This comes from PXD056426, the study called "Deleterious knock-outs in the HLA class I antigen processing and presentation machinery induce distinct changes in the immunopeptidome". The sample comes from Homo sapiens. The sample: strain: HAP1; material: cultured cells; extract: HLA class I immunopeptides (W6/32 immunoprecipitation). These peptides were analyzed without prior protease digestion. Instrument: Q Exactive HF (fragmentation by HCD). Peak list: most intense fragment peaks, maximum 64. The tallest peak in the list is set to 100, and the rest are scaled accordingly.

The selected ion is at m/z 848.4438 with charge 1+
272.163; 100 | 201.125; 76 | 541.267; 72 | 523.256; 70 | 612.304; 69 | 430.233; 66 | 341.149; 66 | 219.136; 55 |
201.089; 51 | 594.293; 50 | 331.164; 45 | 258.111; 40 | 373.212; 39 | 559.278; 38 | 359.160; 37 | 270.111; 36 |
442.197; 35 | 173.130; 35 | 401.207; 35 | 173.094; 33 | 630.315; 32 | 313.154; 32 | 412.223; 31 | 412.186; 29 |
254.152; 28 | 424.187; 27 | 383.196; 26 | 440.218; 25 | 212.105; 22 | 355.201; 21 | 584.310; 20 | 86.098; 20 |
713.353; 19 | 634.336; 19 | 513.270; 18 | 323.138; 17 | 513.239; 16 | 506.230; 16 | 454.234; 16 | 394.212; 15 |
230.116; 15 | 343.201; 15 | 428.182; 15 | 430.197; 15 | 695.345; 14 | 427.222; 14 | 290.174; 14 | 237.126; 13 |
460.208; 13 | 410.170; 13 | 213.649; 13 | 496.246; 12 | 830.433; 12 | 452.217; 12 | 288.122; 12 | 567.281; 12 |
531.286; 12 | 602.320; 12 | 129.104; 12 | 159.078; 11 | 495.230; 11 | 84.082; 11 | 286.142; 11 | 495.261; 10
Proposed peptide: SLAEGTATV
Assignment confidence: very strong, 98%
Calculated monoisotopic mass: 847.4287 Da | Backbone bonds with an ion: 5 of 8 | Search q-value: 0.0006
Annotated peaks: imm(L/I) (86.10); internal GT (159.08); internal TA (173.09); a2 (173.13); internal AE (201.09); b2 (201.13); internal GTA-H2O (212.11); y2 (219.14); internal GTA (230.12); internal AEG (258.11); internal EGT-H2O (270.11); b3 (272.16); internal EGT (288.12); y3 (290.17); internal GTAT (331.16); internal AEGT (359.16); y4-H2O (373.21); b4-H2O (383.20); b4 (401.21); y5-H2O (430.23); b5-H2O (440.22); a6 (531.29); b6-H2O (541.27); b6 (559.28); a7 (602.32); b7-H2O (612.30); b7 (630.32); b8-H2O (713.35); precursor-H2O (830.43)